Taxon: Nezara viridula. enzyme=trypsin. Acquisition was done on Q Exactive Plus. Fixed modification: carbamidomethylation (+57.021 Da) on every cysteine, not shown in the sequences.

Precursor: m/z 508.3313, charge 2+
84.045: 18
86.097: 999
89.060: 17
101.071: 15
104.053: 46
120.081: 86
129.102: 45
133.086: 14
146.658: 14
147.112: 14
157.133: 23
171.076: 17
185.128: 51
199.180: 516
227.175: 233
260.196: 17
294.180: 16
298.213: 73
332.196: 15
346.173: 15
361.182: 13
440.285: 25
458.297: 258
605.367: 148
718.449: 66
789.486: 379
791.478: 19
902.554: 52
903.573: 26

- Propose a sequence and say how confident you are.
  ILAIFPTLK
ID confidence: 99%

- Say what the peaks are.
  86.10 -> immonium L/I, 120.08 -> immonium F, 129.10 -> y1-18, 147.11 -> y1, 157.13 -> int LA-28, 185.13 -> int LA, 199.18 -> a2, 227.18 -> b2, 260.20 -> y2, 294.18 -> y5-18^2, 298.21 -> b3, 332.20 -> int AIF, 346.17 -> int FPT, 440.29 -> y4-18, 458.30 -> y4, 605.37 -> y5, 718.45 -> y6, 789.49 -> y7

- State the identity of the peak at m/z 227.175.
  For m/z 227.175, the assignment is b2: the first 2 residues (IL), charge 1+.

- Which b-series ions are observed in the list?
  b2 and b3.

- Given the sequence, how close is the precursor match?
  Theory gives m/z 508.3312; the error is then +0.3 ppm.